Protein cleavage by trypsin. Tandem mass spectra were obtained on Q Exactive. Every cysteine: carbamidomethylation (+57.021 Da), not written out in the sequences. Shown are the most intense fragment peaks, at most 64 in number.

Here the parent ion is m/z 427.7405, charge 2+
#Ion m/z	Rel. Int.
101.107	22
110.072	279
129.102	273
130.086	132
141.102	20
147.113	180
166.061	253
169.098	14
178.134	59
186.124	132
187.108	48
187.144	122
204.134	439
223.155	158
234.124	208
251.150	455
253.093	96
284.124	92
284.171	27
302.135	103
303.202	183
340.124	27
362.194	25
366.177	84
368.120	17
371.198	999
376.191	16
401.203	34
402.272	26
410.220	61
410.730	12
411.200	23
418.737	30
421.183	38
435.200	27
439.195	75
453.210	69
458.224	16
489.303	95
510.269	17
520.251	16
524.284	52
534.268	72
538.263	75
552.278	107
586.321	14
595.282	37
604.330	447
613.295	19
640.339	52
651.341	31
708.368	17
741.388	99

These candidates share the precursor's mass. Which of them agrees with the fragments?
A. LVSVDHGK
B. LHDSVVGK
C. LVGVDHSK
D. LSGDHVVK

Result: B, LHDSVVGK. The number of matched b and y ions is 6 for A, 14 for B, 4 for C and 4 for D.

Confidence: confident, 99%
Peak identities:
147.113 → y(1) +K
204.134 → y(2) +G
303.202 → y(3) +V
402.272 → y(4) +V
489.303 → y(5) +S
604.330 → y(6) +D
741.388 → y(7) +H
371.198 → y(7)(2+)
251.150 → b(2) +LH
366.177 → b(3) +D
453.210 → b(4) +S
552.278 → b(5) +V
651.341 → b(6) +V
708.368 → b(7) +G
129.102 → y(1)-H2O
130.086 → y(1)-NH3
186.124 → y(2)-H2O
187.108 → y(2)-NH3
586.321 → y(6)-H2O
362.194 → y(7)-H2O(2+)
435.200 → b(4)-H2O
534.268 → b(5)-H2O
223.155 → a(2)
524.284 → a(5)
418.737 → prec-H2O(2+)
253.093 → internal HD
284.124 → internal DSV-H2O
302.135 → internal DSV
340.124 → internal HDS
401.203 → internal DSVV
439.195 → internal HDSV
101.107 → imm. K
110.072 → imm. H